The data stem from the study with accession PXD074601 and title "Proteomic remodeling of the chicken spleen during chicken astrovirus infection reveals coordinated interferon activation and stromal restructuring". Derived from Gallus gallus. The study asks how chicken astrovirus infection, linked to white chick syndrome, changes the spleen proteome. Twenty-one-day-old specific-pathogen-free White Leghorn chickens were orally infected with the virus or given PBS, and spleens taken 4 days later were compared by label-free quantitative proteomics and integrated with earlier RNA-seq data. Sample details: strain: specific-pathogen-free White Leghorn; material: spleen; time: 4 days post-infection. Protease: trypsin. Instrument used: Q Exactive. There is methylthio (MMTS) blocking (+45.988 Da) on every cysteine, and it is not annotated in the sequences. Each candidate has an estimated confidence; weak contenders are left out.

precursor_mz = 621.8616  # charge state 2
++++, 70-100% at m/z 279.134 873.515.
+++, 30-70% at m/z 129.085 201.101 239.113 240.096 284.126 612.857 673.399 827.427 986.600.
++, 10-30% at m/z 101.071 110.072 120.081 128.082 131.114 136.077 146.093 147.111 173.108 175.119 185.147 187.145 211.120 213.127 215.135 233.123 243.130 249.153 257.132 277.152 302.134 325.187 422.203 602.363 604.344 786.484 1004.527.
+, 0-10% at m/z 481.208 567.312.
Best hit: QQISLATQVVR [99%]
Mods: none | Elemental formula: C53H95N17O17 | Calculated mass: 1241.7092 Da | Bond coverage: 6 of 10 | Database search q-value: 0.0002 | Source protein: T-complex protein 1 subunit epsilon (CCT5, Q5F411) | Observed mass: 1241.709 Da
Assignments:
- 175.119: y1 +R
- 602.363: y5
- 673.399: y6 +A
- 786.484: y7 +L
- 873.515: y8 +S
- 986.600: y9 +I
- 239.113: b2-H2O
- 240.096: b2-NH3
- 101.071: a1
- 612.857: precursor-H2O^2